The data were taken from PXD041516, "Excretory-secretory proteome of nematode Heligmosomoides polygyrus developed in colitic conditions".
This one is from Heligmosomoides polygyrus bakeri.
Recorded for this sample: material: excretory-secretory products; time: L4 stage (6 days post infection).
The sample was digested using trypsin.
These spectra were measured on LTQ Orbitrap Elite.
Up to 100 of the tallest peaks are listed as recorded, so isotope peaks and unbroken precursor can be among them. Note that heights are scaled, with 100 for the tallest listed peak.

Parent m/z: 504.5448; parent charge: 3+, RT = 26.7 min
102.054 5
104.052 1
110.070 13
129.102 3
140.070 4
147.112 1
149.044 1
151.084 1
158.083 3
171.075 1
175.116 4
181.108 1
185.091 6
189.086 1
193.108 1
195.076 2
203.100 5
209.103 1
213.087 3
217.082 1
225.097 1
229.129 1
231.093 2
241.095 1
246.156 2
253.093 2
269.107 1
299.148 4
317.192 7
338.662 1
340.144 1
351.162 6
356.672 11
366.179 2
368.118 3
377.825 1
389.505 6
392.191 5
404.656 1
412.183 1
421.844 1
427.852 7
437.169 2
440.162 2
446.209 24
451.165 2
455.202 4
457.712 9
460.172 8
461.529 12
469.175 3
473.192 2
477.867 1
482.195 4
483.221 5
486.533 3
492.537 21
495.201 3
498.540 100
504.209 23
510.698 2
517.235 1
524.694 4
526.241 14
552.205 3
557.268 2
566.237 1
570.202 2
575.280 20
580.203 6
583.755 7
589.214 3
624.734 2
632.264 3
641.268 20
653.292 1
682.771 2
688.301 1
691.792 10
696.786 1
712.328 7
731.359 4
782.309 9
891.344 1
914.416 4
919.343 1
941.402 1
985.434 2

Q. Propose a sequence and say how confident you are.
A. {"ETDDHMAHEEAAR": "almost certain, 99%"}

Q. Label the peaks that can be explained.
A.
y(2) +AR	246.156
y(3) +A	317.192
y(5) +EE	575.280
y(6)++ +H	356.672
y(7)++ +A	392.191
y(8) +M	914.416
y(8)++	457.712
y(9)++ +H	526.241
y(10)++ +D	583.755
y(10)+++	389.505
y(11)++ +D	641.268
y(12)++ +T	691.792
y(12)+++	461.529
b(8)++	469.175
y(2)-NH3	229.129
y(5)-H2O	557.268
y(9)-H2O++	517.235
y(11)-H2O++	632.264
b(2)-H2O	213.087
b(5)-H2O	580.203
b(8)-H2O	919.343
b(8)-H2O++	460.172
b(9)-H2O++	524.694
b(10)-H2O++	589.214
b(11)-H2O++	624.734
a(1)	102.054
a(2)	203.100
p-H2O+++	498.540
internal AH-CO	181.108
internal TD-CO	189.086
internal AH	209.103
internal TD	217.082
internal DH-CO	225.097
internal DH	253.093
internal HM	269.107
internal HMA	340.144
internal DDH	368.118
immonium M	104.052
immonium H	110.070